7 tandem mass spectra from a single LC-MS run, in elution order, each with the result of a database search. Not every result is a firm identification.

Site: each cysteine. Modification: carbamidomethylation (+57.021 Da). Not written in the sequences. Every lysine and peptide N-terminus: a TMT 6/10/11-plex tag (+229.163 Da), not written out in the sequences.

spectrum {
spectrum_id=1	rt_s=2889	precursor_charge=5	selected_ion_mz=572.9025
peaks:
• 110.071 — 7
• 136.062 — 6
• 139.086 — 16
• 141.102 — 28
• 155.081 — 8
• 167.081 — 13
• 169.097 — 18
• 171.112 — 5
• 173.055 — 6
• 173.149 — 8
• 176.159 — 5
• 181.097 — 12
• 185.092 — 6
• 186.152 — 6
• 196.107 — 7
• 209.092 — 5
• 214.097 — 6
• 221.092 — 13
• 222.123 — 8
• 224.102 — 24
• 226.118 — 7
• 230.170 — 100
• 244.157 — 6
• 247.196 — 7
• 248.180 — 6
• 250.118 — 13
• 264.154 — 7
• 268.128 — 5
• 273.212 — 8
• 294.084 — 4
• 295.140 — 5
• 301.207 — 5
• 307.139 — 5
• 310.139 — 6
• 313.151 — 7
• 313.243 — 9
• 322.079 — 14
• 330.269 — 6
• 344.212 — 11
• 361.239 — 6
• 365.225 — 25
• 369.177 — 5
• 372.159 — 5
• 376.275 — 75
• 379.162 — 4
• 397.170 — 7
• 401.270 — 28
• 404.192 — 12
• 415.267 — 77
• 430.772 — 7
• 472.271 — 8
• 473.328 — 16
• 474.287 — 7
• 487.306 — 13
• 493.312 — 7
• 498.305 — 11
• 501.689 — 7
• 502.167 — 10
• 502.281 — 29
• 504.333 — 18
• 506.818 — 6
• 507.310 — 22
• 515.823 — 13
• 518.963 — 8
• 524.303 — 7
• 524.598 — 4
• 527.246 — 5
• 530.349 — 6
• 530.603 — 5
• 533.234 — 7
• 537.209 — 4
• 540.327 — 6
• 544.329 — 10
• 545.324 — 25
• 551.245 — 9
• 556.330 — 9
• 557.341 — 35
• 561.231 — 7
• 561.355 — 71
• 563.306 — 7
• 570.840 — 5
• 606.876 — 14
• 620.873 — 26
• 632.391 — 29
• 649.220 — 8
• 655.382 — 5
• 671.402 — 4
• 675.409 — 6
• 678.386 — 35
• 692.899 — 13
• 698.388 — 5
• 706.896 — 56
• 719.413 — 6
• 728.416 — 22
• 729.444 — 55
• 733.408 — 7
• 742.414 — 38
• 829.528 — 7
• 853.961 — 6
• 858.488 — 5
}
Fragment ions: 376.275: y1 +K | 504.333: y2 +Q | 561.355: y3 +G | 632.391: y4 +A | 729.444: y5 +P | 365.225: y5++ | 858.488: y6 +E | 344.212: b1 +N | 472.271: b2 +Q | 829.528: b3 +K | 415.267: b3++ | 507.310: b5++ +PS | 620.873: b7++ +QV | 678.386: b8++ +N(deam) | 706.896: b9++ +G | 742.414: b10++ +A | 487.306: y2-NH3 | 244.157: y2-NH3++ | 544.329: y3-NH3 | 563.306: y9-H3PO4++ | 498.305: b5-H2O++ | 698.388: b9-NH3++ | 733.408: b10-H2O++ | 853.961: b13-H3PO4++ | 141.102: AP-CO internal | 155.081: PG internal | 167.081: PS-H2O internal | 169.097: AP internal | 173.055: N(deam)G internal | 185.092: PS internal | 226.118: GAP internal | 295.140: PSQ-H2O internal | 313.151: PSQ internal | 322.079: PGS(ph) internal | 527.246: PSQVN(deam) internal | 649.220: PGS(ph)PTE internal | 230.170: intact tag
Peptide call: NQKPSQVN(deam)GAPGS(ph)PTEPAGQK
Probability: 0.90
PTMs: deamidation on N8 and phosphorylation on S13 | Backbone bonds with an ion: 14 of 20 | Protein's organism: Homo sapiens

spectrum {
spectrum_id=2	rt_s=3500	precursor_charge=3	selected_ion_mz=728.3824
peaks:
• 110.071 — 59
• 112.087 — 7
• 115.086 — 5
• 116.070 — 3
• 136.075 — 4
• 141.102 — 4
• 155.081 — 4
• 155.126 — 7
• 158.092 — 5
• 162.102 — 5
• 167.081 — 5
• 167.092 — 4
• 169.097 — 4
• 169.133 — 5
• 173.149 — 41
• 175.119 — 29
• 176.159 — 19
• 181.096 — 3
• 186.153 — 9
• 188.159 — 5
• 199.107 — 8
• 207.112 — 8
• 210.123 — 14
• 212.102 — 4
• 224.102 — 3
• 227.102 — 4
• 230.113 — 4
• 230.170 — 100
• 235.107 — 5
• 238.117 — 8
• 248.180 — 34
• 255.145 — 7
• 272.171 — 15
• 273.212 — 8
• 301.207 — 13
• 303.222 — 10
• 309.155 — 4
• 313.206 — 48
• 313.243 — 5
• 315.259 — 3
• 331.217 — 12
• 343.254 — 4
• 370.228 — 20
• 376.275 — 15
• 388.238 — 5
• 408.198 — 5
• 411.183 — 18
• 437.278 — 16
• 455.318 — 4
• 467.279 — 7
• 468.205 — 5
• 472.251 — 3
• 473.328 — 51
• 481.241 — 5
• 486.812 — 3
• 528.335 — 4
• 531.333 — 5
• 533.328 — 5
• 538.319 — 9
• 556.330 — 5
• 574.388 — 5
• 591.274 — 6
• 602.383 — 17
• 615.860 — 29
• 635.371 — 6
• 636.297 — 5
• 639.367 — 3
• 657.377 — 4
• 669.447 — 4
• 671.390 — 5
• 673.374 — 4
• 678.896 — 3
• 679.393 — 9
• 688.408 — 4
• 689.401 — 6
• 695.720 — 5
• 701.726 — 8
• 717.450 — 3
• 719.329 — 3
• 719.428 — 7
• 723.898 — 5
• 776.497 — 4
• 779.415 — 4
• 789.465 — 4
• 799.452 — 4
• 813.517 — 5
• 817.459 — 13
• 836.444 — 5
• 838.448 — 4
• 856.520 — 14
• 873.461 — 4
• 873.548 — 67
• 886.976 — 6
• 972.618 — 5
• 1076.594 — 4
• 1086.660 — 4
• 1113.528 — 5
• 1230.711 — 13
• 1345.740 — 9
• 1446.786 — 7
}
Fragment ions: 175.119: y1 +R | 272.171: y2 +P | 776.497: y4 +FK | 873.548: y5 +P | 437.278: y5++ | 972.618: y6 +V | 486.812: y6++ | 1086.660: y7 +N | 1230.711: y9 +GS | 615.860: y9++ | 1345.740: y10 +N(deam) | 673.374: y10++ | 331.217: b1 +T | 657.377: b4 +PTQ | 158.092: y1-NH3 | 255.145: y2-NH3 | 856.520: y5-NH3 | 639.367: b4-H2O | 1113.528: b9-H3PO4 | 303.222: a1 | 695.720: precursor-H3PO4+++ | 602.383: PFK internal | 112.087: Imm-R-NH3 | 230.170: intact tag
Peptide call: TPTQT(ph)N(deam)GSNVPFKPR
Probability: 0.85
Also possible: another sequence or form (0.15)
PTMs: phosphorylation on T5 and deamidation on N6 | Backbone bonds with an ion: 10 of 14 | Protein's organism: Homo sapiens

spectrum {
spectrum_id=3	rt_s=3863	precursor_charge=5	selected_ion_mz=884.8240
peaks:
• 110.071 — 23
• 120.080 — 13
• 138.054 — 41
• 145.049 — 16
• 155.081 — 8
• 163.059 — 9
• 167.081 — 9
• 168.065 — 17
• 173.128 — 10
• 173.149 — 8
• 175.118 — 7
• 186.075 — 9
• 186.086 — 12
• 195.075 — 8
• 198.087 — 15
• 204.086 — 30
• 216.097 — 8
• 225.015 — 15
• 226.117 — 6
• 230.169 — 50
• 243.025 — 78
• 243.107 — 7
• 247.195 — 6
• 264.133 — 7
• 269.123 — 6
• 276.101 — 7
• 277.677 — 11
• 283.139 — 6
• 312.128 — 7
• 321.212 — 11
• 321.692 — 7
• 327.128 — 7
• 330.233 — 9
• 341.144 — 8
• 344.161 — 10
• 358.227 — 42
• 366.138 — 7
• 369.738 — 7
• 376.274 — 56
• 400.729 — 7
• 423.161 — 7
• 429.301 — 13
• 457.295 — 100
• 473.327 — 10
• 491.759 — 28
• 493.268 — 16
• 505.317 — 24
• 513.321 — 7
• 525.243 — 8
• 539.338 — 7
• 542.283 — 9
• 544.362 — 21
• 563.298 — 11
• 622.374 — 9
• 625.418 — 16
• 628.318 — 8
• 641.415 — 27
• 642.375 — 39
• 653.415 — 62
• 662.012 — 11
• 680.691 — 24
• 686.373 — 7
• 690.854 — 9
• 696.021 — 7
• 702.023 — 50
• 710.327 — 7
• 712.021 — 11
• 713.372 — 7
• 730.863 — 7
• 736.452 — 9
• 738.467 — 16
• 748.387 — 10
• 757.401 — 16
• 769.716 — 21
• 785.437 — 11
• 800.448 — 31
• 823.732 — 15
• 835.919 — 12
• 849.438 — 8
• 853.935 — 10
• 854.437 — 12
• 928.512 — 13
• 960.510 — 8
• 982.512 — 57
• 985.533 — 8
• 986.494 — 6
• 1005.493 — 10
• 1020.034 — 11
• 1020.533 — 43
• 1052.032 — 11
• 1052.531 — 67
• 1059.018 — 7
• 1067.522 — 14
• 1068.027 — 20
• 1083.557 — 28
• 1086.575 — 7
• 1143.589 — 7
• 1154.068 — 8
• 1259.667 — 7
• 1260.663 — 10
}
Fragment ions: 376.274: y1 +K | 505.317: y2 +E | 642.375: y3 +H | 321.692: y3++ | 757.401: y4 +D | 982.512: y6 +PQ | 491.759: y6++ | 1083.557: y7 +T | 542.283: y7++ | 853.935: y13++ | 358.227: b1 +Q | 457.295: b2 +V | 653.415: b4 +PV | 800.448: b5 +M(ox) | 928.512: b6 +Q | 985.533: b7 +G | 1086.575: b8 +T | 1143.589: b9 +G | 1067.522: y18-H3PO4++ | 736.452: b5-CH4SO | 330.233: a1 | 429.301: a2 | 625.418: a4 | 198.087: GTG-H2O internal | 216.097: GTG internal | 243.107: QGG internal | 283.139: QPG internal | 341.144: PQD internal | 344.161: PVM(ox) internal | 525.243: PGQNQ internal | 110.071: Imm-H | 120.080: Imm-F | 230.169: intact tag | 854.437: y13++ 13C | 1068.027: y18-H3PO4++ 13C
Peptide call: QVPVM(ox)QGTGMQGASIQGGSQPGGFS(ph)PGQNQVTPQDHEK at M+1
Probability: 0.75
Also possible: another sequence or form (0.25)

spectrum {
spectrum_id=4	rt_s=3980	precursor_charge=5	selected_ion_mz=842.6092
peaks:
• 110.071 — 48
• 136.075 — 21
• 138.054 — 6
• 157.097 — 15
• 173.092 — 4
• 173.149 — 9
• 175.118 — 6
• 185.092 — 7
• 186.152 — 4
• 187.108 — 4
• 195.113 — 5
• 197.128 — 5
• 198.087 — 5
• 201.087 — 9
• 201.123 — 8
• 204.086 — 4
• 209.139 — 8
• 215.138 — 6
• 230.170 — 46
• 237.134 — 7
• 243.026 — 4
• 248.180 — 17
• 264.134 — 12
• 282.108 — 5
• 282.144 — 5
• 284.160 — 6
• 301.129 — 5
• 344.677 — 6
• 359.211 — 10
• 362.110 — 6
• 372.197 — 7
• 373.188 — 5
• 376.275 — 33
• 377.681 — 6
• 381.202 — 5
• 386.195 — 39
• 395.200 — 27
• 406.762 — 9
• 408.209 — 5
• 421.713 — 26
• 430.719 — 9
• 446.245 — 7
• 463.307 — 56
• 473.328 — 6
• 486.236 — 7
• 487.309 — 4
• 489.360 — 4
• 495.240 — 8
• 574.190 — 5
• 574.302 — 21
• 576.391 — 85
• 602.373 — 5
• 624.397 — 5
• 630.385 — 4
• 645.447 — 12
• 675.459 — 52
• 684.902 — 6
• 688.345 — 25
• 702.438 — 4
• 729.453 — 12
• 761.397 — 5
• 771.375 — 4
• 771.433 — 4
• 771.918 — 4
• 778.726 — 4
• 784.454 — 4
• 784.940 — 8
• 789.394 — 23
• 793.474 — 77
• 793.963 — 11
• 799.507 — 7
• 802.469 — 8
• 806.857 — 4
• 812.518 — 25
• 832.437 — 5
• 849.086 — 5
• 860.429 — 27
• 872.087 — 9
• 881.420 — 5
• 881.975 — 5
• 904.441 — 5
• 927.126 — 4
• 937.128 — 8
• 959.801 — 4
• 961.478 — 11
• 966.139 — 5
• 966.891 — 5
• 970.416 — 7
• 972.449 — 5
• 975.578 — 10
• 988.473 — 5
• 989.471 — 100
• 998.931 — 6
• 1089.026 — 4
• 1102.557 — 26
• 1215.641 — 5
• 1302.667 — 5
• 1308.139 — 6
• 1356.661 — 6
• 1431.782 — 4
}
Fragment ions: 376.275: y1 +K | 463.307: y2 +S | 576.391: y3 +I | 675.459: y4 +V | 812.518: y5 +H | 406.762: y5++ | 975.578: y6 +Y | 1089.026: y17++ | 849.086: y20+++ +PDR | 359.211: b1 +E | 446.245: b2 +S | 574.302: b3 +Q | 688.345: b4 +N | 789.394: b5 +T | 860.429: b6 +A | 989.471: b7 +E | 1102.557: b8 +I | 1215.641: b9 +I | 1302.667: b10 +S | 771.375: b5-H2O | 972.449: b7-NH3 | 761.397: a5 | 832.437: a6 | 961.478: a7 | 157.097: SP-CO internal | 173.092: TA internal | 185.092: SP internal | 195.113: PP internal | 201.087: AE internal | 201.123: IS internal | 209.139: HV-CO internal | 237.134: HV internal | 264.134: SPP-H2O internal | 282.144: SPP internal | 301.129: YH internal | 362.110: PPS(ph) internal | 574.190: PPS(ph)PD internal | 110.071: Imm-H | 136.075: Imm-Y | 230.170: intact tag
Peptide call: ESQNTAEIISPPS(ph)PDRPPHSQTSGSCYYHVISK at M+1
Probability: 0.50
Also possible: ESQNTAEIISPPSPDRPPHS(ph)QTSGSCYYHVISK at M+1 (0.10); ESQNTAEIIS(ph)PPSPDRPPHSQTSGSCYYHVISK at M+1 (0.10); ESQNTAEIISPPSPDRPPHSQTSGSCY(ph)YHVISK at M+1 (0.05); another sequence or form (0.25)

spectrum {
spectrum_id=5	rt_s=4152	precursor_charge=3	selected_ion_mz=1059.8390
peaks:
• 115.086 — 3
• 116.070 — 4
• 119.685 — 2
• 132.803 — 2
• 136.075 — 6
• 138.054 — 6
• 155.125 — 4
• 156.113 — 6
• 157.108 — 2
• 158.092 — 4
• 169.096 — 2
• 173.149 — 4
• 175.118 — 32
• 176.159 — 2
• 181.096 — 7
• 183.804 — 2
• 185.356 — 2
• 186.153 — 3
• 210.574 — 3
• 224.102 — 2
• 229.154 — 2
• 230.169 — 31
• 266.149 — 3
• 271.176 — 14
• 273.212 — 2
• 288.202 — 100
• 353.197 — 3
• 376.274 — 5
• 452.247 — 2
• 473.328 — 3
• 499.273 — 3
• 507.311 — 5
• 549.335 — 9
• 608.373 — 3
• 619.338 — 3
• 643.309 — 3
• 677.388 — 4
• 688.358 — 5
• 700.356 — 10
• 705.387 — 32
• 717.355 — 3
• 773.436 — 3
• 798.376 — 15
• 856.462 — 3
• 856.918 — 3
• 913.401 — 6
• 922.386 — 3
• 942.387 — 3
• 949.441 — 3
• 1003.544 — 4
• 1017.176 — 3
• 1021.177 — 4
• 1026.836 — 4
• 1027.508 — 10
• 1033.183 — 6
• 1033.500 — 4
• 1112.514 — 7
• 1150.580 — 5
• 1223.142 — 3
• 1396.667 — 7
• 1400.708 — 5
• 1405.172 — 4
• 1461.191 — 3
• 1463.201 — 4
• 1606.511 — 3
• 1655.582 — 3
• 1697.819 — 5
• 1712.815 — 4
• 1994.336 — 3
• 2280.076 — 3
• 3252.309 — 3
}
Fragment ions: 175.118: y1 +R | 288.202: y2 +L | 798.376: y6 | 913.401: y7 +D | 700.356: y9++ +KE | 1712.815: y12 +PTD | 856.918: y12++ | 549.335: b2 +YR | 157.108: y1-H2O | 158.092: y1-NH3 | 271.176: y2-NH3 | 619.338: b3-NH3 | 705.387: b4-H3PO4 | 353.197: b4-H3PO4++ | 452.247: b6-H3PO4++ | 608.373: a3 | 1026.836: precursor-H3PO4+++ | 717.355: DKED internal | 136.075: Imm-Y | 230.169: intact tag
Peptide call: YRSS(ph)PTVYNSPTDKEDYMTDLR at M+1
Probability: 0.85
Also possible: another sequence or form (0.15)
PTMs: phosphorylation on S4 | Backbone bonds with an ion: 7 of 21 | Protein's organism: Homo sapiens

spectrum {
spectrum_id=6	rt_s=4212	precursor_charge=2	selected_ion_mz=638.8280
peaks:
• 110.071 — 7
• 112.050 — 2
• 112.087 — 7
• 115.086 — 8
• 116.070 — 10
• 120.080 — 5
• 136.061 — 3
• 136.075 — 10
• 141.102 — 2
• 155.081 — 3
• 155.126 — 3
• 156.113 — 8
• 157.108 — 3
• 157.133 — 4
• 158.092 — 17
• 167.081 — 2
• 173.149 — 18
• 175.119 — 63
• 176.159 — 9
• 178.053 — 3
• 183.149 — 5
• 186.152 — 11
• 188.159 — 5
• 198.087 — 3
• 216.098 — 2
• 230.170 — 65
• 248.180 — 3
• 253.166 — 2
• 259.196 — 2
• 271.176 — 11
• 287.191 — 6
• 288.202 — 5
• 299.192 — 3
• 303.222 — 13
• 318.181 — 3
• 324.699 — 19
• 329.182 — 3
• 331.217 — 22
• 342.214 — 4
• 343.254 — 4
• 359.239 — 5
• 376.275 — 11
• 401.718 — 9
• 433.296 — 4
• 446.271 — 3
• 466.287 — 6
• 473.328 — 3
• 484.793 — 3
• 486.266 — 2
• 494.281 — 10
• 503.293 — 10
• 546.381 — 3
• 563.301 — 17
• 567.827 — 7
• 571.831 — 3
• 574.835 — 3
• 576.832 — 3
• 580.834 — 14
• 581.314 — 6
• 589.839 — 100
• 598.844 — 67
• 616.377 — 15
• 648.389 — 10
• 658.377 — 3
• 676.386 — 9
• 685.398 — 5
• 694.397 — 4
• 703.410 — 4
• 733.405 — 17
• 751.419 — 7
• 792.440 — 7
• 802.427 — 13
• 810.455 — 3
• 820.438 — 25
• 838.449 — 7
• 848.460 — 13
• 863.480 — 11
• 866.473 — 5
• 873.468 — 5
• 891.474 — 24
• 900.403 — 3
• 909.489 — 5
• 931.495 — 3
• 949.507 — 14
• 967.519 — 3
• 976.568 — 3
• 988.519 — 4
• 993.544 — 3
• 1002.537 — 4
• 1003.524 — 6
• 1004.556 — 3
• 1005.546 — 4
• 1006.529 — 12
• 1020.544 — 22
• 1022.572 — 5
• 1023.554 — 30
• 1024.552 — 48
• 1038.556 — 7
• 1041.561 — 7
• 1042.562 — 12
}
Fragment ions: 175.119: y1 +R | 288.202: y2 +L | 359.239: y3 +A | 446.271: y4 +S | 503.293: y5 +G | 616.377: y6 +L | 331.217: b1 +T | 494.281: b2 +Y | 157.108: y1-H2O | 158.092: y1-NH3 | 271.176: y2-NH3 | 342.214: y3-NH3 | 486.266: y5-NH3 | 685.398: y7-H3PO4 | 848.460: y8-H3PO4 | 563.301: b3-H3PO4 | 676.386: b4-H3PO4 | 733.405: b5-H3PO4 | 820.438: b6-H3PO4 | 900.403: b6-H2O | 891.474: b7-H3PO4 | 1004.556: b8-H3PO4 | 303.222: a1 | 466.287: a2 | 589.839: precursor-H3PO4++ | 198.087: GSA-H2O internal | 216.098: GSA internal | 329.182: LGSA internal | 112.087: Imm-R-NH3 | 136.075: Imm-Y | 230.170: intact tag
Peptide call: TYS(ph)LGSALR
Probability: 0.99
PTMs: phosphorylation on S3 | Backbone bonds with an ion: 8 of 8 | Protein's organism: Homo sapiens

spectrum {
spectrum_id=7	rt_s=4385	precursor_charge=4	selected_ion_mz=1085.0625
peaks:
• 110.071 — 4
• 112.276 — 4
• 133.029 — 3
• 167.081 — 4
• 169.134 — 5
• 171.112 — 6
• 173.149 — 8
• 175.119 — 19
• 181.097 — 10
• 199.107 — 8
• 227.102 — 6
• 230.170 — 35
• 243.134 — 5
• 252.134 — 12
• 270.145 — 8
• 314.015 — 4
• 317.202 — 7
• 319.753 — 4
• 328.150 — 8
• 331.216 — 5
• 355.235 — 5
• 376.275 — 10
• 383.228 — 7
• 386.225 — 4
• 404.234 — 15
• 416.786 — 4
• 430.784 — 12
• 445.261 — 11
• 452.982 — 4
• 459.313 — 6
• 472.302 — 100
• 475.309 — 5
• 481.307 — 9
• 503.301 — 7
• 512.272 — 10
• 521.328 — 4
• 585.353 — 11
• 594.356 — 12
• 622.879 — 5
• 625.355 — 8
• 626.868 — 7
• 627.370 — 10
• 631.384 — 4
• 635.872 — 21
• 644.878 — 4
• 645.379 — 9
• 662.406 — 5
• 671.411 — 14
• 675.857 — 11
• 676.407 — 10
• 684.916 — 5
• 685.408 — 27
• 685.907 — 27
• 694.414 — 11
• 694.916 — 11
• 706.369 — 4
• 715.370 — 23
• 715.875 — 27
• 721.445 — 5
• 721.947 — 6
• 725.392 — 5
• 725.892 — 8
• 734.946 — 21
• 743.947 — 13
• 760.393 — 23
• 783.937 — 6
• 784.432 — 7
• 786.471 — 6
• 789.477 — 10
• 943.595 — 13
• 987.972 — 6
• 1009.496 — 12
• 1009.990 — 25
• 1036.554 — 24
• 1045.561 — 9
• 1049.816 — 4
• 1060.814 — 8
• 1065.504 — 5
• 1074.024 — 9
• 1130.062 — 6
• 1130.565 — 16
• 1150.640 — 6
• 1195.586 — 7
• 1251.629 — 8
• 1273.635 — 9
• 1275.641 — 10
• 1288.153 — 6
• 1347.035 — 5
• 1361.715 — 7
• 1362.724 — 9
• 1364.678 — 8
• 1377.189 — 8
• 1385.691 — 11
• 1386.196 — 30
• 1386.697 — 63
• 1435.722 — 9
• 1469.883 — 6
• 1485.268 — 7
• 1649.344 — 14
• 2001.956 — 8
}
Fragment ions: 175.119: y1 +R | 760.393: y7 | 1273.635: y12 | 715.370: y13++ +R | 1009.496: y19++ | 1130.062: y21++ +LQ | 1385.691: y26++ | 317.202: b1 +S | 404.234: b2 +S | 503.301: b3 +V | 430.784: b4++ +K | 783.937: b10++ | 706.369: y13-H2O++ | 1377.189: y26-NH3++ | 386.225: b2-H2O | 943.595: b5-H3PO4 | 472.302: b5-H3PO4++ | 585.353: b7-H3PO4++ | 635.872: b8-H3PO4++ | 675.857: b8-H2O++ | 685.408: b9-H3PO4++ | 725.392: b9-H2O++ | 734.946: b10-H3PO4++ | 475.309: a3 | 252.134: PTA-H2O internal | 270.145: PTA internal | 328.150: PET internal | 383.228: PTAL internal | 512.272: PTALE internal | 625.355: PTALEL internal | 230.170: intact tag | 685.907: b9-H3PO4++ 13C | 715.875: y13++ 13C | 725.892: b9-H2O++ 13C | 784.432: b10++ 13C | 1009.990: y19++ 13C | 1130.565: y21++ 13C | 1386.196: y26++ 13C | 1386.697: y26++ 13C2
Peptide call: SSVKT(ph)PETVVPTALELQPSTSTDRPVTSEPTSQATR at M+1
Probability: 0.80
Also possible: SSVKTPET(ph)VVPTALELQPSTSTDRPVTSEPTSQATR at M+1 (0.10)
Protein's organism: Homo sapiens

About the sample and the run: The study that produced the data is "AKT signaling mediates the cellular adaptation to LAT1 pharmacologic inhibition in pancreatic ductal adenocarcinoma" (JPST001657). The sample is from Homo sapiens. Digestion protease: trypsin. Mass spectrometer: Q Exactive.